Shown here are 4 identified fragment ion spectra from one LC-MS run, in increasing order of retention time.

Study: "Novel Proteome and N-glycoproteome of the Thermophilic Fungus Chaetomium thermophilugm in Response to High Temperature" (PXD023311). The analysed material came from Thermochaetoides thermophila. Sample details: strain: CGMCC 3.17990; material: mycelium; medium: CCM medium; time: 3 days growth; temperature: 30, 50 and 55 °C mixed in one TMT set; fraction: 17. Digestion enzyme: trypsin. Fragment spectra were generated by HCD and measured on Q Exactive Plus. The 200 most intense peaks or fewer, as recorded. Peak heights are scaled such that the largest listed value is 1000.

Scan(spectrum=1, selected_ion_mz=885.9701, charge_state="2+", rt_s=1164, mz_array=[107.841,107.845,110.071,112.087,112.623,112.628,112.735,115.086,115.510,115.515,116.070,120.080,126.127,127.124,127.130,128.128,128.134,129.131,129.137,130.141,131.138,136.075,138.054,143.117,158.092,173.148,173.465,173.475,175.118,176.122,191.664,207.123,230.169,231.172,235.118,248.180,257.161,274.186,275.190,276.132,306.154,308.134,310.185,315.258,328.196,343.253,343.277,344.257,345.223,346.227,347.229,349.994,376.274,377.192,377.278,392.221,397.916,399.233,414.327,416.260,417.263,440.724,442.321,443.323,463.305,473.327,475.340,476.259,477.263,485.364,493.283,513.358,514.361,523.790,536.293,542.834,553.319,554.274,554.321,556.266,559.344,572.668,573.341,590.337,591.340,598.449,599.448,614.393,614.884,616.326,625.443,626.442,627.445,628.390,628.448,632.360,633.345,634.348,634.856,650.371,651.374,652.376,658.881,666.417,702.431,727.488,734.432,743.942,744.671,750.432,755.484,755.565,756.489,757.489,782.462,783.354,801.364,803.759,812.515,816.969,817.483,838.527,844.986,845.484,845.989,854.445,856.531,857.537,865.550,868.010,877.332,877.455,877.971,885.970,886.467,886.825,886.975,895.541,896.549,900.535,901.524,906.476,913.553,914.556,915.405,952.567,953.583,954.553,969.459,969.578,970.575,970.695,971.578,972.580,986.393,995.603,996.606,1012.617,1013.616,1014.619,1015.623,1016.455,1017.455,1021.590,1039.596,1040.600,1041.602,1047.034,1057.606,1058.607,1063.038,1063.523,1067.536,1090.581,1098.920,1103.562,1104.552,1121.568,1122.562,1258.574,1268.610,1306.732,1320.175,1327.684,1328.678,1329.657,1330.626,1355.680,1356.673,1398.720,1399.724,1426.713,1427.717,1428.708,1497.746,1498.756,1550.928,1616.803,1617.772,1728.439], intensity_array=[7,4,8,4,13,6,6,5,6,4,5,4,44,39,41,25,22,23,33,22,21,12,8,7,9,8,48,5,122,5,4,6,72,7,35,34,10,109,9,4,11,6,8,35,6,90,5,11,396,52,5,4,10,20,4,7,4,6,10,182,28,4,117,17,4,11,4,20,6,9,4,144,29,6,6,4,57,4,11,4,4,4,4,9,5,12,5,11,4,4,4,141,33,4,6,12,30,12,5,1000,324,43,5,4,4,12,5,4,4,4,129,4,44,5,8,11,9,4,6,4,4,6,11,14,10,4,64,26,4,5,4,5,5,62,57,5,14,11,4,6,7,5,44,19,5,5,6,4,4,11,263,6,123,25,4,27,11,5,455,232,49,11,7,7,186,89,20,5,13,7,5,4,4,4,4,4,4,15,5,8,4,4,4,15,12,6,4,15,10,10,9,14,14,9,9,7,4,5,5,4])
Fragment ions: 110.071 is H immonium, 112.087 is R-NH3 immonium, 126.127 is reporter, 127.124 is reporter, 127.130 is reporter, 128.128 is reporter, 128.134 is reporter, 129.131 is reporter, 129.137 is reporter, 130.141 is reporter, 131.138 is reporter, 158.092 is y1-NH3, 175.118 is y1, 176.122 is y1 isotope, 207.123 is int(PH-CO), 230.169 is tag ion, 231.172 is tag ion isotope, 235.118 is int(PH), 257.161 is y2-NH3, 274.186 is y2, 275.190 is y2 isotope, 306.154 is int(PHA), 315.258 is a1, 328.196 is y3-NH3, 343.253 is b1, 344.257 is b1 isotope, 345.223 is y3, 346.227 is y3 isotope, 347.229 is y3 2nd isotope, 377.192 is int(PHAA), 399.233 is y4-NH3, 414.327 is a2, 416.260 is y4, 417.263 is y4 isotope, 442.321 is b2, 443.323 is b2 isotope, 476.259 is int(PHAAV), 477.263 is int(PHAAV) isotope, 485.364 is a3, 513.358 is b3, 514.361 is b3 isotope, 536.293 is y5-NH3, 553.319 is y5, 554.321 is y5 isotope, 598.449 is a4, 599.448 is a4 isotope, 626.442 is b4, 627.445 is b4 isotope, 628.448 is b4 2nd isotope, 633.345 is y6-NH3, 634.348 is y6-NH3 isotope, 650.371 is y6, 651.374 is y6 isotope, 652.376 is y6 2nd isotope, 727.488 is a5, 755.484 is b5, 756.489 is b5 isotope, 757.489 is b5 2nd isotope, 801.364 is y7, 838.527 is b6-H2O, 856.531 is b6, 857.537 is b6 isotope, 877.455 is parent-NH3++, 885.970 is parent++, 886.467 is parent++ isotope, 886.975 is parent++ 2nd isotope, 895.541 is b7-H2O, 896.549 is b7-H2O isotope, 913.553 is b7, 914.556 is b7 isotope, 915.405 is y9, 952.567 is b8-H2O, 970.575 is b8, 971.578 is b8 isotope, 972.580 is b8 2nd isotope, 1016.455 is y10, 1017.455 is y10 isotope, 1103.562 is b9-H2O, 1121.568 is b9, 1122.562 is b9 isotope, 1258.574 is y12, 1327.684 is a11, 1328.678 is a11 isotope, 1355.680 is b11, 1356.673 is b11 isotope, 1398.720 is a12, 1399.724 is a12 isotope, 1426.713 is b12, 1427.717 is b12 isotope, 1497.746 is b13, 1498.756 is b13 isotope
Candidates, best first:
- (tmt)-IVAIETGGC(triox)PHAAVR (good, 90%)

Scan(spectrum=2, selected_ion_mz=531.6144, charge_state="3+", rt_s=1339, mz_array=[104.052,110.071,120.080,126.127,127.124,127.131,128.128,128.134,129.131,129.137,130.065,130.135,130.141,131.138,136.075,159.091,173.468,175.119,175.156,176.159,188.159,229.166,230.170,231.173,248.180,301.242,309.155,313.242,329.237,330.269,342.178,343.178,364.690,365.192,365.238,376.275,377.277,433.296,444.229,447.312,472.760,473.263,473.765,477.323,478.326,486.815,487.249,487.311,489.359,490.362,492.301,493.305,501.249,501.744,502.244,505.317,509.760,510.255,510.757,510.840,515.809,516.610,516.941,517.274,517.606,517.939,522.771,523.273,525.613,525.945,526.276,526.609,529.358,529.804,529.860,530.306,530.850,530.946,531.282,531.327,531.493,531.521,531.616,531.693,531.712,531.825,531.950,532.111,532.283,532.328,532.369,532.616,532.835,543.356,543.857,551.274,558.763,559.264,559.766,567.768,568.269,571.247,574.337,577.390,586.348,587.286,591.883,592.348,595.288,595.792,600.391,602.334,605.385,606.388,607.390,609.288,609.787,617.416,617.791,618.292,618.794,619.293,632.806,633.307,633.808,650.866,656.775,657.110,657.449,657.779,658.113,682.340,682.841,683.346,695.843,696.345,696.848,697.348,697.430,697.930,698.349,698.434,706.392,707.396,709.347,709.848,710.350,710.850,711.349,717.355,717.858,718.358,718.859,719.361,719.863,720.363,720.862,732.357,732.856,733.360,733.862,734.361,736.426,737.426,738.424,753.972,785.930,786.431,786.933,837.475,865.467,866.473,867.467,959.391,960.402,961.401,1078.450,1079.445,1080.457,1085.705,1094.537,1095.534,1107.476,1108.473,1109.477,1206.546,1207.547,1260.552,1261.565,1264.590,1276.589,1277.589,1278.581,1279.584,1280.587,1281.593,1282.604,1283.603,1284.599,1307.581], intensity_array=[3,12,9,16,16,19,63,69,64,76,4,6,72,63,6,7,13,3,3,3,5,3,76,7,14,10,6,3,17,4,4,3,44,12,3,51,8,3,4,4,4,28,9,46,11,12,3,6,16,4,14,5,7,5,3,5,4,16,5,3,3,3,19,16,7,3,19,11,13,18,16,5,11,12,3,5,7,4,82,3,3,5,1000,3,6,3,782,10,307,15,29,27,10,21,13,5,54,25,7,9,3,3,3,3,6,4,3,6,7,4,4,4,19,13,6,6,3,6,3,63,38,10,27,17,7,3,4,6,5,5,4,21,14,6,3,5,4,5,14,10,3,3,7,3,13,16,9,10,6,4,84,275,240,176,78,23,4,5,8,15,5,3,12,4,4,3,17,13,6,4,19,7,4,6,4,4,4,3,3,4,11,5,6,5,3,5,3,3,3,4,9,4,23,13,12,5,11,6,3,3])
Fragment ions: 104.052 is M immonium, 126.127 is reporter, 127.124 is reporter, 127.131 is reporter, 128.128 is reporter, 128.134 is reporter, 129.131 is reporter, 129.137 is reporter, 130.135 is reporter, 130.141 is reporter, 131.138 is reporter, 136.075 is Y immonium, 230.170 is tag ion, 231.173 is tag ion isotope, 301.242 is a1, 329.237 is b1, 376.275 is y1, 377.277 is y1 isotope, 477.323 is y2, 478.326 is y2 isotope, 492.301 is b2, 493.305 is b2 isotope, 525.613 is parent-H2O+++, 525.945 is parent-NH3+++, 526.276 is parent-NH3+++ isotope, 526.609 is parent-NH3+++ 2nd isotope, 531.616 is parent+++, 551.274 is y7++, 574.337 is y3-H2O, 577.390 is a3, 592.348 is y3, 605.385 is b3, 606.388 is b3 isotope, 607.390 is b3 2nd isotope, 632.806 is y8++, 633.307 is y8++ isotope, 633.808 is y8++ 2nd isotope, 706.392 is y4, 707.396 is y4 isotope, 736.426 is b4, 737.426 is b4 isotope
Candidates, best first:
- (tmt)-VYLMENDTK(tmt) with a sodium ion in place of a proton (+21.982 Da) (unlocalised) (good, 90%)

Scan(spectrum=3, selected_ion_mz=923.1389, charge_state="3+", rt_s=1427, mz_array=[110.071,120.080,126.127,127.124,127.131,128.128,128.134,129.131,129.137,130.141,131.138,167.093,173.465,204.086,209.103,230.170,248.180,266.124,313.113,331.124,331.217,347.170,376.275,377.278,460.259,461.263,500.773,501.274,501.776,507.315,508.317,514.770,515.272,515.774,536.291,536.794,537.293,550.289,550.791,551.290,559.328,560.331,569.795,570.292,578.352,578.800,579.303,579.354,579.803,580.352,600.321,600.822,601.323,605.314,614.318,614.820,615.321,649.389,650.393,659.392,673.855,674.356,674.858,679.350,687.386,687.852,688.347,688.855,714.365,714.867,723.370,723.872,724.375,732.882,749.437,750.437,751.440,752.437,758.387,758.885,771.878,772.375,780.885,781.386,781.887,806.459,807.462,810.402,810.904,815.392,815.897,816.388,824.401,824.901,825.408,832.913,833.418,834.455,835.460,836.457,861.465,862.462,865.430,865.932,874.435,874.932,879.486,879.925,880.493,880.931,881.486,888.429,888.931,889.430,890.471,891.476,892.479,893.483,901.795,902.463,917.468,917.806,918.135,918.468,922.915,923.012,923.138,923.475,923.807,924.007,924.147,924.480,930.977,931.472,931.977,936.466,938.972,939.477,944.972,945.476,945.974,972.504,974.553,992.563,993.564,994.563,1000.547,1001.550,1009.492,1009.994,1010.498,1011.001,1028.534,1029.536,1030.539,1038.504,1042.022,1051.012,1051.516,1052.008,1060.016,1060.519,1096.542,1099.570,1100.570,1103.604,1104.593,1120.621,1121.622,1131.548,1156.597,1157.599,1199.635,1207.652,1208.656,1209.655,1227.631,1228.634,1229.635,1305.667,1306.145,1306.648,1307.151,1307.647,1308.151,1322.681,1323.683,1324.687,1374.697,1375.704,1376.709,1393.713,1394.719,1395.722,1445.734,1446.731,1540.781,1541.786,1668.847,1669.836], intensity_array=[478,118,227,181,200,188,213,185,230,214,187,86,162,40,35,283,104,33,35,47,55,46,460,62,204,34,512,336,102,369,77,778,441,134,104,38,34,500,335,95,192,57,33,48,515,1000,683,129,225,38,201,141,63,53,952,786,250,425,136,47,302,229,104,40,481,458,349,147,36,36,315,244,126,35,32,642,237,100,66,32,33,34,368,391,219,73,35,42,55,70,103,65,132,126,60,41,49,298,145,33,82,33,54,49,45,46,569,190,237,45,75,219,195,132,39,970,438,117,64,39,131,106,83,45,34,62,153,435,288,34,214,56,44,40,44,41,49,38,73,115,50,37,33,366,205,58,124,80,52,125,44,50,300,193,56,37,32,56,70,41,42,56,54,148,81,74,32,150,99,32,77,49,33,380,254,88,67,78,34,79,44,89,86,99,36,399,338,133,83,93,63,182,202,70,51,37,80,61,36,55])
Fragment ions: 110.071 is H immonium, 120.080 is F immonium, 126.127 is reporter, 127.124 is reporter, 127.131 is reporter, 128.128 is reporter, 128.134 is reporter, 129.131 is reporter, 129.137 is reporter, 130.141 is reporter, 131.138 is reporter, 209.103 is int(HA), 230.170 is tag ion, 266.124 is int(GHA), 313.113 is int(N(deam)SQ-H2O), 331.124 is int(N(deam)SQ), 331.217 is b1, 347.170 is int(AGAF), 376.275 is y1, 377.278 is y1 isotope, 460.259 is b2, 461.263 is b2 isotope, 507.315 is y2, 508.317 is y2 isotope, 514.770 is b7++, 515.272 is b7++ isotope, 515.774 is b7++ 2nd isotope, 550.289 is b8++, 550.791 is b8++ isotope, 551.290 is b8++ 2nd isotope, 559.328 is b3, 560.331 is b3 isotope, 569.795 is b9-H2O++, 570.292 is b9-NH3++, 578.352 is y3, 578.800 is b9++, 579.303 is b9++ isotope, 579.354 is y3 isotope, 579.803 is b9++ 2nd isotope, 580.352 is y3 2nd isotope, 605.314 is b10-H2O++, 614.318 is b10++, 614.820 is b10++ isotope, 615.321 is b10++ 2nd isotope, 649.389 is y4, 650.393 is y4 isotope, 659.392 is a4, 687.386 is b4, 687.852 is b11++, 714.365 is b12-H2O++, 714.867 is b12-H2O++ isotope, 723.370 is b12++, 723.872 is b12++ isotope, 724.375 is b12++ 2nd isotope, 750.437 is y5, 751.440 is y5 isotope, 752.437 is y5 2nd isotope, 771.878 is b13-H2O++, 772.375 is b13-NH3++, 780.885 is b13++, 781.386 is b13++ isotope, 781.887 is b13++ 2nd isotope, 806.459 is a5, 807.462 is a5 isotope, 815.392 is b14-H2O++, 815.897 is b14-H2O++ isotope, 824.401 is b14++, 824.901 is b14++ isotope, 825.408 is b14++ 2nd isotope, 834.455 is b5, 835.460 is b5 isotope, 836.457 is b5 2nd isotope, 861.465 is y6-H2O, 862.462 is y6-H2O isotope, 879.486 is y6, 880.493 is y6 isotope, 888.429 is b15++, 888.931 is b15++ isotope, 889.430 is b15++ 2nd isotope, 891.476 is b6, 892.479 is b6 isotope, 893.483 is b6 2nd isotope, 917.468 is parent-NH3+++, 917.806 is parent-NH3+++ isotope, 918.135 is parent-NH3+++ 2nd isotope, 918.468 is parent-NH3+++ 3rd isotope, 923.138 is parent+++, 923.475 is parent+++ isotope, 923.807 is parent+++ 2nd isotope, 924.147 is parent+++ 3rd isotope, 936.466 is b16-NH3++, 938.972 is y16++, 939.477 is y16++ isotope, 944.972 is b16++, 945.476 is b16++ isotope, 945.974 is b16++ 2nd isotope, 974.553 is y7-H2O, 992.563 is y7, 993.564 is y7 isotope, 994.563 is y7 2nd isotope, 1009.492 is b17++, 1028.534 is b7, 1029.536 is b7 isotope, 1030.539 is b7 2nd isotope, 1051.012 is b18-H2O++, 1051.516 is b18-H2O++ isotope, 1060.016 is b18++, 1060.519 is b18++ isotope, 1096.542 is y19-NH3++, 1099.570 is b8, 1100.570 is b8 isotope, 1103.604 is y8-NH3, 1120.621 is y8, 1121.622 is y8 isotope, 1156.597 is b9, 1157.599 is b9 isotope, 1199.635 is a10, 1207.652 is y9, 1208.656 is y9 isotope, 1209.655 is y9 2nd isotope, 1227.631 is b10, 1228.634 is b10 isotope, 1229.635 is b10 2nd isotope, 1322.681 is y10, 1323.683 is y10 isotope, 1324.687 is y10 2nd isotope, 1374.697 is b11, 1375.704 is y11-H2O, 1376.709 is y11-H2O isotope, 1393.713 is y11, 1394.719 is y11 isotope, 1395.722 is y11 2nd isotope, 1445.734 is b12, 1446.731 is b12 isotope, 1540.781 is y12, 1541.786 is y12 isotope, 1668.847 is y14, 1669.836 is y14 isotope
Candidates, best first:
- (tmt)-TEVQFGHAGAFAN(deam)SQLETAAMK(tmt) (firm, 99%)

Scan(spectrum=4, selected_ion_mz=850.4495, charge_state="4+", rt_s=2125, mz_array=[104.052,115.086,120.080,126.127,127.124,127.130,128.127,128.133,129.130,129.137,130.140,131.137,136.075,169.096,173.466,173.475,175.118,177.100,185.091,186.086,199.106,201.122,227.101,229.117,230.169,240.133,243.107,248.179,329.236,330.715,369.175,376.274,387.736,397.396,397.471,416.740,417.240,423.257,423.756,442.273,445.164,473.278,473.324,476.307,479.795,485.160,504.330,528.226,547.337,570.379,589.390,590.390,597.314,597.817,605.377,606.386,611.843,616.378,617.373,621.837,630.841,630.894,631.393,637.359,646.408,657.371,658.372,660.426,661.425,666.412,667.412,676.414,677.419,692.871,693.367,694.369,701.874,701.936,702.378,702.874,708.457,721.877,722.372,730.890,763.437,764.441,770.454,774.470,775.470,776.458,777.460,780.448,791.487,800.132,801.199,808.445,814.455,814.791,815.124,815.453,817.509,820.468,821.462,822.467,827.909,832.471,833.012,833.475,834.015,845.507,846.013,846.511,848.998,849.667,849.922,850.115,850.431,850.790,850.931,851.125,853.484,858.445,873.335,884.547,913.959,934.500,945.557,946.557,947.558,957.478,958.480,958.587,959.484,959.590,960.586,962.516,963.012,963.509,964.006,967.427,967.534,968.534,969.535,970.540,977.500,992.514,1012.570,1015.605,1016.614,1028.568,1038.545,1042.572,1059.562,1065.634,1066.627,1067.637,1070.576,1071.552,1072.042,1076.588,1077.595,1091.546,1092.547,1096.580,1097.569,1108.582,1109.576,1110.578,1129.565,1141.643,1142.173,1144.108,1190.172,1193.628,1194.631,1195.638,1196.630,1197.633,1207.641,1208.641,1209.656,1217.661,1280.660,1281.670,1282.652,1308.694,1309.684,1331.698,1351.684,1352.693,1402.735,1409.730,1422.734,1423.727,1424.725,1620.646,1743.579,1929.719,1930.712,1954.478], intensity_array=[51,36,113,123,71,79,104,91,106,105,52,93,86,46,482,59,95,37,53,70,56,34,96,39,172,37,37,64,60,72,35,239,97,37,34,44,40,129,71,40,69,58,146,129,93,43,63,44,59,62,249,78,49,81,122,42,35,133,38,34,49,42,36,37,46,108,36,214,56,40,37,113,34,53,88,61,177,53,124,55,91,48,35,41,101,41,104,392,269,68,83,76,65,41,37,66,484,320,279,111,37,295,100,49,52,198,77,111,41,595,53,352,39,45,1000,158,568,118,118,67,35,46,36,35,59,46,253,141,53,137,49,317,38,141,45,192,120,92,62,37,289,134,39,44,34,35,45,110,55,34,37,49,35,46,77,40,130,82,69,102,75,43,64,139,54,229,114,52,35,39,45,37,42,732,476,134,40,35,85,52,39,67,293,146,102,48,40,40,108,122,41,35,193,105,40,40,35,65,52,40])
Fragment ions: 120.080 is F immonium, 126.127 is reporter, 127.124 is reporter, 127.130 is reporter, 128.127 is reporter, 128.133 is reporter, 129.130 is reporter, 129.137 is reporter, 130.140 is reporter, 131.137 is reporter, 175.118 is y1, 230.169 is tag ion, 243.107 is int(NAG), 329.236 is b1, 476.307 is b2, 589.390 is b3, 590.390 is b3 isotope, 597.314 is y11++, 597.817 is y11++ isotope, 616.378 is y6, 660.426 is b4, 661.425 is b4 isotope, 763.437 is y7, 764.441 is y7 isotope, 774.470 is b5, 775.470 is b5 isotope, 817.509 is a6, 820.468 is y8, 845.507 is b6, 846.511 is b6 isotope, 958.587 is b7, 959.590 is b7 isotope, 960.586 is b7 2nd isotope, 967.534 is y9, 968.534 is y9 isotope, 969.535 is y9 2nd isotope, 970.540 is y9 3rd isotope, 1015.605 is b8, 1016.614 is b8 isotope, 1096.580 is y10, 1193.628 is y11, 1194.631 is y11 isotope, 1195.638 is y11 2nd isotope, 1217.661 is b10, 1280.660 is y12, 1281.670 is y12 isotope, 1331.698 is b11, 1351.684 is y13, 1352.693 is y13 isotope, 1402.735 is b12, 1422.734 is y14, 1423.727 is y14 isotope, 1424.725 is y14 2nd isotope
Candidates, best first:
- (tmt)-VFIANALGSDNAGVSDTIAASPEFGFGSLLAR selected as M+2 (firm, 98%)